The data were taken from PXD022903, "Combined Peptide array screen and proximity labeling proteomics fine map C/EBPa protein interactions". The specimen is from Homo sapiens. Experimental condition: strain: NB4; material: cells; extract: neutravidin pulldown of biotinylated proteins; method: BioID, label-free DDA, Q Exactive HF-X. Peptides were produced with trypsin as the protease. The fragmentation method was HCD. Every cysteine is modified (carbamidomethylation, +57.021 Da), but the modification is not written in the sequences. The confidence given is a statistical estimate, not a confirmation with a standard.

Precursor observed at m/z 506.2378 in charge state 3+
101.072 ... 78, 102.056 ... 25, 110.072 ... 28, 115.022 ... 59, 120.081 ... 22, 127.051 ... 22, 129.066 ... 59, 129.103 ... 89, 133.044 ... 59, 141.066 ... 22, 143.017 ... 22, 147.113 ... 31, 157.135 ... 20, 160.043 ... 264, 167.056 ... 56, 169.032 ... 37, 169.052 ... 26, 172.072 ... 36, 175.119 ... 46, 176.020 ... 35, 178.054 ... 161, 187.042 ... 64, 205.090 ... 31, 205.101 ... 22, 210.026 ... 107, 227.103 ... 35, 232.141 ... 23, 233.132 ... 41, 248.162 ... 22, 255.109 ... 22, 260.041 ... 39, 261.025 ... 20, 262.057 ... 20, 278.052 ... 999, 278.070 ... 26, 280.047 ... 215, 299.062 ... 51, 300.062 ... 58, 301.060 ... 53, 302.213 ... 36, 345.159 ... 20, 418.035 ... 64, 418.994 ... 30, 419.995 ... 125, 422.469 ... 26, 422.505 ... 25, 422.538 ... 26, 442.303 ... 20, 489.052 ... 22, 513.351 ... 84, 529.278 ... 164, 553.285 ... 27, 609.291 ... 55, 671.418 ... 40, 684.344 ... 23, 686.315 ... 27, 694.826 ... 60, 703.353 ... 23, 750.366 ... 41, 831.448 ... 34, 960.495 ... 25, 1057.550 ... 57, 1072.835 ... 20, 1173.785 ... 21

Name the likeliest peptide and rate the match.
GAGNCPECGTPLRK
How sure: 99%

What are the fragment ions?
147.113 y1
513.351 y4
671.418 y6
831.448 y7
960.495 y8
1057.550 y9
529.278 y9^2
609.291 y10^2
694.826 y12^2
129.066 b2
129.103 y1-H2O
686.315 y12-NH3^2
101.072 a2
102.056 immonium E
133.044 immonium C(cam)